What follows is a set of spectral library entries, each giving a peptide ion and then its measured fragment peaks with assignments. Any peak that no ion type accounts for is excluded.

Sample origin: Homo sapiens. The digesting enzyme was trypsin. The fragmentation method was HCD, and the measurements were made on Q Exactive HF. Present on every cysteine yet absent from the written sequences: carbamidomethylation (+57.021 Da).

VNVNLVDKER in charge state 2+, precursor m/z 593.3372
84.045|19(imm E-H2O) 84.081|39(imm K-NH3) 86.097|100(imm L/I) 102.055|12(imm E)
175.119|39(y1) 186.124|11(a2) 214.119|43(b2) 432.263|10(y3)
486.780|10(y8++) 547.281|10(y4) 646.355|20(y5) 759.427|20(y6)
873.479|30(y7) 972.551|16(y8)
Probability: 0.99